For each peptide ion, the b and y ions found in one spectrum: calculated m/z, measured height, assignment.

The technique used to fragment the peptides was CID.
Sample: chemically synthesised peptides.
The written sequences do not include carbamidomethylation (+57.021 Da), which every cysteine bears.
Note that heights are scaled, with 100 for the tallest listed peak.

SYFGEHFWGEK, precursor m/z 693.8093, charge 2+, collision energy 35
251.103(6%) b2;
333.177(7%) y3;
333.666(3%) y5^2;
398.171(2%) b3;
402.195(2%) y6^2;
455.193(1%) b4;
495.227(8%) y8^2;
519.256(13%) y4;
556.235(2%) b9^2;
568.762(100%) y9^2;
584.235(2%) b5;
650.293(9%) y10^2;
666.325(16%) y5;
721.294(7%) b6;
803.383(23%) y6;
868.362(10%) b7;
932.426(8%) y7;
989.448(37%) y8;
1054.442(9%) b8;
1111.463(3%) b9;
1136.516(25%) y9;
1240.506(9%) b10

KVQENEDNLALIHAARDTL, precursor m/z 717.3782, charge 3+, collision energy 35
228.171(2%) b2;
356.229(3%) b3;
364.682(1%) b6^2;
392.209(29%) y7^2;
448.751(10%) y8^2;
479.217(5%) b8^2;
485.272(4%) b4;
504.278(8%) y4;
505.293(12%) y9^2;
535.759(16%) b9^2;
540.812(8%) y10^2;
571.278(10%) b10^2;
575.315(29%) y5;
597.354(4%) y11^2;
599.315(3%) b5;
627.820(10%) b11^2;
646.352(62%) y6;
654.375(16%) y12^2;
684.362(5%) b12^2;
728.357(2%) b6;
752.891(26%) b13^2;
776.410(7%) y14^2;
783.411(100%) y7;
788.410(24%) b14^2;
823.928(7%) b15^2;
833.431(17%) y15^2;
843.384(9%) b7;
896.495(40%) y8;
897.953(28%) y16^2;
901.979(2%) b16^2;
957.427(16%) b8;
959.492(6%) b17^2;
961.982(24%) y17^2;
1009.579(23%) y9;
1011.516(45%) y18^2;
1070.511(5%) b9;
1080.616(10%) y10;
1141.548(20%) b10;
1254.632(20%) b11;
1307.743(1%) y12;
1367.717(16%) b12

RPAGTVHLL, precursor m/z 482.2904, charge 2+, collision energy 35
245.186(6%) y2;
360.201(100%) b7^2;
382.245(5%) y3;
416.743(84%) b8^2;
582.336(18%) b6;
719.395(19%) b7;
807.472(2%) y8

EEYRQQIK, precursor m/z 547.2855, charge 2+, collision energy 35
258.661(1%) y4^2;
259.092(5%) b2;
260.197(11%) y2;
336.711(1%) y5^2;
353.661(8%) b5^2;
388.255(7%) y3;
417.691(8%) b6^2;
418.243(100%) y6^2;
422.156(2%) b3;
474.233(18%) b7^2;
482.764(23%) y7^2;
516.314(35%) y4;
578.257(8%) b4;
672.415(9%) y5;
706.315(12%) b5;
834.374(45%) b6;
835.478(26%) y6;
947.458(70%) b7;
964.521(3%) y7

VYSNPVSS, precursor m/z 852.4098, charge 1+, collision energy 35
263.139(3%) b2;
389.203(100%) y4;
464.214(16%) b4;
503.246(18%) y5;
561.267(14%) b5;
590.278(22%) y6;
660.335(77%) b6;
747.367(66%) b7;
753.341(4%) y7

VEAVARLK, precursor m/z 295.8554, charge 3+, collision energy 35
229.118(20%) b2;
244.171(1%) y4^2;
313.685(3%) b6^2;
329.224(100%) y6^2;
393.745(60%) y7^2;
487.335(5%) y4

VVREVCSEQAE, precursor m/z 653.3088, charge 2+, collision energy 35
219.098(8%) y2;
347.156(6%) y3;
355.245(6%) b3;
415.713(4%) b7^2;
476.199(2%) y4;
480.234(4%) b8^2;
484.288(3%) b4;
544.264(26%) b9^2;
554.240(3%) y9^2;
563.231(14%) y5;
579.782(100%) b10^2;
583.356(24%) b5;
603.775(3%) y10^2;
723.261(17%) y6;
743.387(26%) b6;
822.330(3%) y7;
830.419(9%) b7;
951.372(4%) y8;
959.461(27%) b8;
1087.520(34%) b9;
1107.474(3%) y9;
1158.557(6%) b10

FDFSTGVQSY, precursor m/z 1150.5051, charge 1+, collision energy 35
397.172(8%) y3;
410.171(5%) b3;
496.240(3%) y4;
497.203(2%) b4;
553.262(18%) y5;
598.251(4%) b5;
654.309(29%) y6;
655.272(9%) b6;
741.341(22%) y7;
754.341(92%) b7;
882.399(73%) b8;
888.410(23%) y8;
969.431(100%) b9

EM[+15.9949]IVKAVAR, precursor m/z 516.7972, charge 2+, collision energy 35
175.119(22%) y1;
246.156(17%) y2;
272.682(9%) y5^2;
277.085(17%) b2;
322.216(9%) y6^2;
344.689(17%) b6^2;
345.224(30%) y3;
378.758(26%) y7^2;
390.169(17%) b3;
416.262(83%) y4;
452.276(78%) y8^2;
489.238(22%) b4;
544.357(100%) y5;
643.425(83%) y6;
688.370(4%) b6;
756.509(61%) y7;
787.438(4%) b7;
858.475(17%) b8

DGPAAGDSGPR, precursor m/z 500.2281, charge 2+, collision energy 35
270.108(2%) b3;
272.172(2%) y2;
329.193(5%) y3;
330.159(2%) y7^2;
341.146(14%) b4;
412.183(54%) b5;
414.204(61%) y9^2;
416.225(12%) y4;
442.715(26%) y10^2;
469.204(5%) b6;
531.252(9%) y5;
584.231(6%) b7;
588.274(100%) y6;
659.311(33%) y7;
671.263(2%) b8;
728.285(2%) b9;
730.348(4%) y8

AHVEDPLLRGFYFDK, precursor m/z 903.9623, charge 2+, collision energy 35
308.172(11%) b3;
409.208(6%) y3;
437.214(5%) b4;
466.735(2%) y7^2;
516.285(1%) b9^2;
544.796(2%) b10^2;
552.241(38%) b5;
572.271(5%) y4;
579.819(1%) y9^2;
618.330(3%) b11^2;
628.345(6%) y10^2;
649.294(1%) b6;
685.859(6%) y11^2;
699.862(8%) b12^2;
719.340(4%) y5;
750.380(3%) y12^2;
762.378(5%) b7;
773.396(12%) b13^2;
776.361(11%) y6;
799.914(26%) y13^2;
830.910(56%) b14^2;
868.444(15%) y14^2;
875.462(22%) b8;
932.462(5%) y7;
1031.563(8%) b9;
1045.547(5%) y8;
1088.585(2%) b10;
1158.631(2%) y9;
1235.653(11%) b11;
1255.683(100%) y10;
1370.710(15%) y11;
1398.716(10%) b12;
1499.753(12%) y12;
1545.785(4%) b13;
1598.821(11%) y13;
1660.812(4%) b14

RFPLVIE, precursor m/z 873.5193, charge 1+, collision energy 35
304.177(8%) b2;
514.314(10%) b4;
570.350(12%) y5;
613.382(36%) b5;
717.418(13%) y6;
726.466(100%) b6

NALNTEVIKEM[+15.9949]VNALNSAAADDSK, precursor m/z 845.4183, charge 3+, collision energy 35
299.171(10%) b3;
339.159(2%) y7^2;
349.172(6%) y3;
382.675(2%) y8^2;
413.214(9%) b4;
464.199(11%) y4;
492.280(3%) b9^2;
496.238(3%) y10^2;
514.262(8%) b5;
531.757(3%) y11^2;
535.236(18%) y5;
556.801(7%) b10^2;
588.778(5%) y12^2;
606.273(32%) y6;
630.319(13%) b11^2;
638.312(8%) y13^2;
643.305(11%) b6;
677.310(24%) y7;
679.853(23%) b12^2;
711.830(12%) y14^2;
736.874(14%) b13^2;
742.373(16%) b7;
764.342(62%) y8;
772.393(100%) b14^2;
776.351(8%) y15^2;
855.457(12%) b8;
878.385(82%) y9;
885.956(10%) b16^2;
896.941(43%) y17^2;
929.472(22%) b17^2;
946.475(37%) y18^2;
964.991(27%) b18^2;
983.552(12%) b9;
991.469(54%) y10;
1000.510(22%) b19^2;
1010.996(22%) y19^2;
1036.028(14%) b20^2;
1061.520(43%) y20^2;
1062.506(41%) y11;
1093.542(9%) b21^2;
1112.595(8%) b10;
1118.542(86%) y21^2;
1151.055(11%) b22^2;
1175.084(16%) y22^2;
1176.549(39%) y12;
1194.571(9%) b23^2;
1210.602(4%) y23^2;
1259.630(3%) b11;
1275.618(4%) y13;
1358.698(8%) b12;
1472.741(2%) b13;
1543.778(2%) b14